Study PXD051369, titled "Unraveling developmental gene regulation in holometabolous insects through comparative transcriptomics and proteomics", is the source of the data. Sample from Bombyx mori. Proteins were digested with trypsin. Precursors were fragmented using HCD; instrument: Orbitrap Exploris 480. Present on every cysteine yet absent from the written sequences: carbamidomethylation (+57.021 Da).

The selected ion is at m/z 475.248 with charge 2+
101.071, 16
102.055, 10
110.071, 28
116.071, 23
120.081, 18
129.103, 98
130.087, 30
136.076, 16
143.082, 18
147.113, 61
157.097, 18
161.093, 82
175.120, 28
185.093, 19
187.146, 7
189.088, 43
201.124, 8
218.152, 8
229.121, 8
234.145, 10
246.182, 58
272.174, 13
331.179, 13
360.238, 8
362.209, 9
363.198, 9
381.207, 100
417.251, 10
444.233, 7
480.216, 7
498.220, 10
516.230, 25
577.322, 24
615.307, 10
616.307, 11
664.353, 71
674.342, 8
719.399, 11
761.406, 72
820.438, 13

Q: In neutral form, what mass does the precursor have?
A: Computed: 948.481 Da. Method: (m/z − 1.00728) × 2.

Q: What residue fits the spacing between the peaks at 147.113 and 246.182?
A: The step is 99.069; valine (V) has residue mass 99.068 and matches it.

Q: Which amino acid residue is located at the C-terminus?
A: That is lysine (K).

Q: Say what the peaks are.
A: y1 = 147.113, y2 = 246.182, y5 = 577.322, y6 = 664.353, y7 = 761.406, y7++ = 381.207, b2 = 189.088, y1-H2O = 129.103, y1-NH3 = 130.087, a2 = 161.093, internal SP-CO = 157.097, internal SP = 185.093, internal EV-CO = 201.124, internal EV = 229.121, internal PSTTE = 516.230, imm(E) = 102.055

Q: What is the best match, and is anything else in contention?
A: TSPSTTEVK, secure, 99%

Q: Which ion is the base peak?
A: Ion: y7++. m/z: 381.207. Corresponds to the last 7 residues (PSTTEVK), charge 2+.

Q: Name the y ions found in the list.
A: y1, y2, y5, y6 and y7.

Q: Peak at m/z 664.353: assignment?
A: The peak at m/z 664.353 is assigned to y6, which represents the last 6 residues (STTEVK), charge 1+.